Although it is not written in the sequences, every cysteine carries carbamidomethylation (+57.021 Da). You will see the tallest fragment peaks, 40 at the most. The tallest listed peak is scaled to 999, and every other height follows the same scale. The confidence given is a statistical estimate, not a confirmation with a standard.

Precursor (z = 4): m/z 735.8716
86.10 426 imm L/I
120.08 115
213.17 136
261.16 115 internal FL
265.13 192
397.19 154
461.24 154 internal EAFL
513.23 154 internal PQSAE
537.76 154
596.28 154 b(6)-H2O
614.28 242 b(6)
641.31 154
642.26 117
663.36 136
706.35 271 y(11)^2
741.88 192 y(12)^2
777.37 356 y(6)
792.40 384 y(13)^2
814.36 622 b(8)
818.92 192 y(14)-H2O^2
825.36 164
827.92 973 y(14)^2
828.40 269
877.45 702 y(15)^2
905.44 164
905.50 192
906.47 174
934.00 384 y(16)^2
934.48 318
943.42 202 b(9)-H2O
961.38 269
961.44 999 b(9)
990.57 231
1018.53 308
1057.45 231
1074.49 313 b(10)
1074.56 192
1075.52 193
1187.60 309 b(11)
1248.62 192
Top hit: TPQSAEEAFLLVATAYETLKDEETRK (very likely, 90%)
Precursor error: -6.5 ppm | Intensity explained: 64% | Bond coverage: 10 of 25 | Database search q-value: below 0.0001 | Neutral mass: 2939.457 Da | Residues the ladder does not order: T1-E6, E7-A8, Y16-K20, D21-K26

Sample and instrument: Taxon: Homo sapiens. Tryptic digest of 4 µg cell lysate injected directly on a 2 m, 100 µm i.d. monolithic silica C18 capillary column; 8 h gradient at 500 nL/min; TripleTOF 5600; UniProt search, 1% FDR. Enzyme: trypsin. Mass spectrometer: TripleTOF 5600.